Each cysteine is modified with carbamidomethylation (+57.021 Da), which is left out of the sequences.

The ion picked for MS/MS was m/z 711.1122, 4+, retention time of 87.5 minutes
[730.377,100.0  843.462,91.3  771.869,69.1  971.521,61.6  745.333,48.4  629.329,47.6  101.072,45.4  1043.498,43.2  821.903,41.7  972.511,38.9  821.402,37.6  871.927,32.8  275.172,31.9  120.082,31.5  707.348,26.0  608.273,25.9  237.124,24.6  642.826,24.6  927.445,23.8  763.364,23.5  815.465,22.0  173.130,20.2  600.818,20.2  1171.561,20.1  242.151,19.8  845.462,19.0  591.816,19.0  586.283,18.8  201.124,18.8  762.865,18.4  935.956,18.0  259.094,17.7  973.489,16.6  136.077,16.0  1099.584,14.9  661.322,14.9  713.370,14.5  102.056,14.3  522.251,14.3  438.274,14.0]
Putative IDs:
  TRELETLQQTVEELQAQVHSMDGAK [almost certain, 99%]
Modified residues: none; Theoretical neutral mass: 2840.3974 Da; Mass error: +7.8 ppm; Precursor neutral mass: 2840.420 Da; Order not shown by the fragments: T1-E5, A16-V18, S20-D22, G23-K25
Fragment annotation:
[730.377,100.0[b6+]  843.462,91.3[b7+]  771.869,69.1[y14++]  971.521,61.6[b8+]  745.333,48.4[y7+]  629.329,47.6[b5+]  101.072,45.4[Imm-Q]  1043.498,43.2[y10+]  821.903,41.7[y15++ M+1]  972.511,38.9[?]  821.402,37.6[y15++]  871.927,32.8[y16++]  275.172,31.9[y3+]  120.082,31.5[?]  707.348,26.0[y13++]  608.273,25.9[y6+]  237.124,24.6[?]  642.826,24.6[y12++]  927.445,23.8[y17-NH3++]  763.364,23.5[y14-H2O++ M+1]  815.465,22.0[a7+]  173.130,20.2[?]  600.818,20.2[b10++]  1171.561,20.1[y11+]  242.151,19.8[int(LQ)]  845.462,19.0[?]  591.816,19.0[b10-H2O++]  586.283,18.8[y11++]  201.124,18.8[y2-NH3+]  762.865,18.4[y14-H2O++]  935.956,18.0[y17++]  259.094,17.7[int(EE)]  973.489,16.6[?]  136.077,16.0[?]  1099.584,14.9[b9+]  661.322,14.9[?]  713.370,14.5[?]  102.056,14.3[Imm-E]  522.251,14.3[y10++]  438.274,14.0[?]]

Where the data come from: The sample was prepared from Homo sapiens. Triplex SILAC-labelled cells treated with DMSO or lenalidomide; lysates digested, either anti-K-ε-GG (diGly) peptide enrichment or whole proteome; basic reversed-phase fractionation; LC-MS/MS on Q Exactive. Sample conditions: extract: whole proteome; method: triplex SILAC (light/medium/heavy), basic reversed-phase fractionation, Q Exactive; silac mix: light DMSO, medium lenalidomide 1 uM, heavy lenalidomide 10 uM; fraction: 15. Peptides were produced with trypsin as the protease. Fragmentation = HCD.